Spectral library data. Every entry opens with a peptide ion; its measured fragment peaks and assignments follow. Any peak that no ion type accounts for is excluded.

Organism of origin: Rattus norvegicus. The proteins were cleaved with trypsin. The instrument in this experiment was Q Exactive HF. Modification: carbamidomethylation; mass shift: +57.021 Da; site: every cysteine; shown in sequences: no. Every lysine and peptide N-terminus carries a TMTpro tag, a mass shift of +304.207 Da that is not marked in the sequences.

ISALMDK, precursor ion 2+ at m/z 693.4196
305.21 [17] = tag ion,
390.30 [13] = a1,
418.30 [26] = b1,
451.32 [27] = y1,
505.33 [12] = b2,
548.37 [3] = a3,
558.36 [3] = b3-H2O,
566.35 [12] = y2,
576.37 [16] = b3,
661.46 [3] = a4,
689.45 [21] = b4,
697.39 [17] = y3,
810.47 [11] = y4,
820.49 [12] = b5,
881.51 [8] = y5,
935.52 [24] = b6,
968.54 [27] = y6,
1385.83 [100] = prec
How sure: very high, 99%

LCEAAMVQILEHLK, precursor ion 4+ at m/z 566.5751
110.07 [25] = immonium H,
175.09 [7] = int(AM-CO),
203.08 [8] = int(AM),
214.16 [9] = int(QI-CO),
228.13 [23] = int(VQ),
242.15 [7] = int(QI),
267.11 [7] = int(EH),
290.08 [7] = int(CE),
305.21 [20] = tag ion,
341.22 [8] = int(VQI),
359.17 [13] = int(MVQ),
380.19 [10] = int(LEH),
390.30 [14] = a1,
418.30 [67] = b1,
451.32 [75] = y1,
550.33 [7] = a2,
564.40 [60] = y2,
578.33 [49] = b2,
679.38 [15] = a3,
701.46 [58] = y3,
707.37 [100] = b3,
778.41 [55] = b4,
812.49 [11] = y4-H2O,
821.45 [7] = a5,
830.51 [26] = y4,
849.45 [47] = b5,
943.59 [26] = y5,
980.49 [8] = b6,
1056.67 [14] = y6,
1167.71 [14] = y7-NH3,
1184.73 [6] = y7,
1283.80 [9] = y8
How sure: very high, 99%

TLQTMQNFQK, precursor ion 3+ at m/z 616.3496
120.08 [39] = immonium F,
243.11 [9] = int(QN),
305.21 [27] = tag ion,
406.26 [31] = b1,
451.32 [85] = y1,
519.35 [53] = b2,
562.35 [33] = y2-NH3,
579.38 [52] = y2,
619.41 [12] = a3,
647.41 [99] = b3,
720.46 [10] = a4,
726.45 [27] = y3,
730.44 [46] = b4-H2O,
748.45 [100] = b4,
823.46 [9] = y4-NH3,
840.49 [18] = y4,
851.50 [9] = a5,
861.48 [11] = b5-H2O,
879.49 [32] = b5,
951.52 [8] = y5-NH3,
1007.55 [12] = b6
How sure: very high, 99%

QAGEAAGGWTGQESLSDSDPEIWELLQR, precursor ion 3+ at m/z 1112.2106
159.09 [18] = immonium W,
175.12 [9] = y1,
186.09 [4] = int(GQ),
227.10 [8] = int(PE),
258.11 [3] = int(QE),
287.13 [5] = int(TGQ),
303.18 [8] = y2,
315.13 [4] = int(GQE),
340.19 [4] = int(PEI),
416.26 [10] = y3,
433.27 [12] = b1,
504.31 [7] = b2,
529.35 [13] = y4,
561.33 [4] = b3,
658.39 [14] = y5,
690.37 [23] = b4,
761.41 [32] = b5,
832.45 [40] = b6,
844.47 [40] = y6,
889.47 [22] = b7,
946.49 [47] = b8,
957.55 [14] = y7,
1104.57 [20] = a9,
1132.57 [30] = b9,
1166.63 [3] = y9-NH3,
1183.65 [100] = y9,
1215.61 [5] = b10-H2O,
1233.62 [25] = b10,
1272.63 [7] = b11-H2O,
1290.64 [8] = b11,
1298.68 [11] = y10,
1385.71 [17] = y11,
1400.69 [4] = b12-H2O,
1418.70 [6] = b12,
1547.74 [8] = b13
How sure: very high, 99%